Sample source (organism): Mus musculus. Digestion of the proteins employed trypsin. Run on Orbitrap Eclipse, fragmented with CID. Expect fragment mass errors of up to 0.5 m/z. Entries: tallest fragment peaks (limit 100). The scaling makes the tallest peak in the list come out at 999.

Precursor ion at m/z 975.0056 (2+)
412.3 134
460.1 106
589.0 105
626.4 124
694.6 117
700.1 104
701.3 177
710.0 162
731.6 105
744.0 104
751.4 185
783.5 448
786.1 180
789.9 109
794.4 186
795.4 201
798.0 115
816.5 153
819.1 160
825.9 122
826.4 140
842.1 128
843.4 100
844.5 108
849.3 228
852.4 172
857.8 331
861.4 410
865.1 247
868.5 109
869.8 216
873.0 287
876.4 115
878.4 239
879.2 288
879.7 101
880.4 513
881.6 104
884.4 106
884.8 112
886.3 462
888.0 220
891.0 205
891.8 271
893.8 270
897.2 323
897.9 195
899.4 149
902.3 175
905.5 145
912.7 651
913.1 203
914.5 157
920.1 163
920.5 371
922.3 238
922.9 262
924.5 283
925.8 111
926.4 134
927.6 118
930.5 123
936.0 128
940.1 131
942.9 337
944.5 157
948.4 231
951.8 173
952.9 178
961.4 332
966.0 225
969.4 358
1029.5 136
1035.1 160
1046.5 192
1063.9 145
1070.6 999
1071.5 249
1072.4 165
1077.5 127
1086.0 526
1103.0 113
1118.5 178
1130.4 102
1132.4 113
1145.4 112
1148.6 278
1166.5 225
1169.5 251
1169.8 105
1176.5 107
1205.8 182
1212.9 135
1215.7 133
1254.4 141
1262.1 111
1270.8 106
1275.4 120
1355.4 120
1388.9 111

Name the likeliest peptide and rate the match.
VICDTFTVTGEPLLTSPR (very high, 99%)

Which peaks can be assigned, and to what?
460.1: y4; 783.5: y7; 912.7: y8; 969.4: y9; 1070.6: y10; 1169.5: y11; 1270.8: y12; 1166.5: b11; 861.4: b8-H2O; 966.0: p-H2O(2+); 1071.5: y10 13C

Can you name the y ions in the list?
y4, y7, y8, y9, y10, y11 and y12.

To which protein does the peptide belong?
Lengsin (Lgsn, Q8CIX8), residues 222 to 239.